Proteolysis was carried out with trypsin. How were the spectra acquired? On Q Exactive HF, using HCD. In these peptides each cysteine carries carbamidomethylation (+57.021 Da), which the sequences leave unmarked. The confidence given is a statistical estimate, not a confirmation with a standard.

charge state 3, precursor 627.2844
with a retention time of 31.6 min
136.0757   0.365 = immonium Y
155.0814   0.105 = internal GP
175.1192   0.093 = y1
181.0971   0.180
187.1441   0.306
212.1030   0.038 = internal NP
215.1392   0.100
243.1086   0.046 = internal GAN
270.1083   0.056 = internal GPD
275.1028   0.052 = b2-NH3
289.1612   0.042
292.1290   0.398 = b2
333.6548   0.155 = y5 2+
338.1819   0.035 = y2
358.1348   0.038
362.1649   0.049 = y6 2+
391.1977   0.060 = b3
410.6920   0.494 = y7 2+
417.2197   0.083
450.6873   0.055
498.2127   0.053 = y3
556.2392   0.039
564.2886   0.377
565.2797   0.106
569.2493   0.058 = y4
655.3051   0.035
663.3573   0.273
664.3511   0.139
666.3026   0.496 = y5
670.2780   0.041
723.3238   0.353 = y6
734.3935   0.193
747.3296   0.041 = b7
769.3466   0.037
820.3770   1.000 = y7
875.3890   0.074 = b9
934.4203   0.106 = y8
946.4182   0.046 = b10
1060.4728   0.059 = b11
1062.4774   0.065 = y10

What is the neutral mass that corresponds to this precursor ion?
1878.831 Da, the result of (m/z minus 1.00728) times 3.

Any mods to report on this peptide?
Nope.

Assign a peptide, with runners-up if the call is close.
YQVGPDSAGANPGPACYR - confident, 99%

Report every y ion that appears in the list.
y1, y2, y3, y4, y5, y6, y7, y8 and y10.

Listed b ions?
b2, b3, b7, b9, b10 and b11.

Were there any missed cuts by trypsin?
No missed cleavages.